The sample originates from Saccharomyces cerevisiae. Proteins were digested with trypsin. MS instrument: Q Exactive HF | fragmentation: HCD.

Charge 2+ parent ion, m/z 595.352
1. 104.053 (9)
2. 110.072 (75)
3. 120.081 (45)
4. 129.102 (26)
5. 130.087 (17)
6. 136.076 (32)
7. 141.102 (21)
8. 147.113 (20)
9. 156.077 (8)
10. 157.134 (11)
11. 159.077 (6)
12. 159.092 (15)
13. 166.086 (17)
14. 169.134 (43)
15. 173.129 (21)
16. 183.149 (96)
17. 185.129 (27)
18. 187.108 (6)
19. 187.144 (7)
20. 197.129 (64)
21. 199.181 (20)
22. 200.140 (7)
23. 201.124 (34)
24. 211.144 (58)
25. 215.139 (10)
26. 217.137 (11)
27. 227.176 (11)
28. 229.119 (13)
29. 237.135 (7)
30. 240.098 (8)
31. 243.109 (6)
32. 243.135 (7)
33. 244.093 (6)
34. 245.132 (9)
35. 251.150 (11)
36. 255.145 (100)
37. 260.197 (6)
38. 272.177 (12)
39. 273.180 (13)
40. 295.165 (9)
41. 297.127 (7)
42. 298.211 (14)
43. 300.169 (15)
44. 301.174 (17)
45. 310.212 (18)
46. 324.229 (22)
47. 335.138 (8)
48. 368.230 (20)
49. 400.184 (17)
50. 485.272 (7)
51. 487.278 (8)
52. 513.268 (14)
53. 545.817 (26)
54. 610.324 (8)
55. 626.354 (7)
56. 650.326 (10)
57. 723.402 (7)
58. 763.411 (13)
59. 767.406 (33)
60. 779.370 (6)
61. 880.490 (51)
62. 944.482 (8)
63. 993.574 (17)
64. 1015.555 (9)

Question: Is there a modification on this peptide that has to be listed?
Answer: Nope.

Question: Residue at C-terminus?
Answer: V = valine.

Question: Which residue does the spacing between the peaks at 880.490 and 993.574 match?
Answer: For a gap of 113.084, the match is leucine or isoleucine (L/I), with residue mass 113.084.

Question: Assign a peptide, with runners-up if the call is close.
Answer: VPILGNDIIHV
Estimated probability: 0.99

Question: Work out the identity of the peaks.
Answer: imm. H (110.07) | a2 (169.13) | b2 (197.13) | y2-H2O (237.14) | y2 (255.15) | b3 (310.21) | internal-PIL (324.23) | y3 (368.23) | internal-LGND (400.18) | y10++ (545.82) | internal-PILGND (610.32) | y7 (767.41) | y8 (880.49) | y9 (993.57)

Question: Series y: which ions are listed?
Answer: y2, y3, y7, y8, y9 and y10.

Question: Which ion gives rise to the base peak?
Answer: m/z 255.145 represents y2, namely the last 2 residues (HV), charge 1+.

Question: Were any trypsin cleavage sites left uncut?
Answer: It has none.